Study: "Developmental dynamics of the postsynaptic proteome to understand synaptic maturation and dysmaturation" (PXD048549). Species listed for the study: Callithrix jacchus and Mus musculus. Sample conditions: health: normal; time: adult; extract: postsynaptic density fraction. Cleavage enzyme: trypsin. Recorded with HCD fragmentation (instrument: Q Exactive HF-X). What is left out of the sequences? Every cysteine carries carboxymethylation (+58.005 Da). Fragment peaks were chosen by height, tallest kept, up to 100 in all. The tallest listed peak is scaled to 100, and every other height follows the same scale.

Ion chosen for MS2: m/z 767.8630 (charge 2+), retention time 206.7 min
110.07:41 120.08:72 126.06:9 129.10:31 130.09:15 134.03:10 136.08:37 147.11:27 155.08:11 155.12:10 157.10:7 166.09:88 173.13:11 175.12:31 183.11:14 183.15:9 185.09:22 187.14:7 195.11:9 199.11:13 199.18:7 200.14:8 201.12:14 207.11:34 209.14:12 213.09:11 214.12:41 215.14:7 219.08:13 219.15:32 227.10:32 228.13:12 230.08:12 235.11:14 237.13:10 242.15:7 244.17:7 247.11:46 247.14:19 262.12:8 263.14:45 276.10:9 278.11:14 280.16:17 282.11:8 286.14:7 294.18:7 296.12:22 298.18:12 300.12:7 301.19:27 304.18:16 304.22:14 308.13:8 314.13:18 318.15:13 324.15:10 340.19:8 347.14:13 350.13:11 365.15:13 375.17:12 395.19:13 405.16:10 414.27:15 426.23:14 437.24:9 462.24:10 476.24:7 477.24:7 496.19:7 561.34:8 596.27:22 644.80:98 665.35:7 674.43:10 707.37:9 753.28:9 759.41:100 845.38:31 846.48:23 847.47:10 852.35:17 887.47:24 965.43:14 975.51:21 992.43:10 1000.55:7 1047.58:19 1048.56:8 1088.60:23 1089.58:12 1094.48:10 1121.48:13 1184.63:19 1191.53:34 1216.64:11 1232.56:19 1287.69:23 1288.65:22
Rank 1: VFPPEIVEQMGCK [probable]
Modifications: only the fixed ones
Formula: C68H107N15O21S2
Calculated monoisotopic mass: 1533.7207 Da
Backbone bonds with an ion: 10 of 12
Observed mass: 1533.711 Da
Labelled peaks:
mz,ion
120.08,immonium F
129.10,y1-H2O
130.09,y1-NH3
147.11,y1
219.15,a2
247.14,b2
308.13,y2
324.15,internal PPE
340.19,internal PEI
347.14,y3-H2O
365.15,y3
437.24,internal PPEI
496.19,y4
596.27,y10++
644.80,y11++
665.35,internal PPEIVE
753.28,y6
852.35,y7
965.43,y8
1094.48,y9
1191.53,y10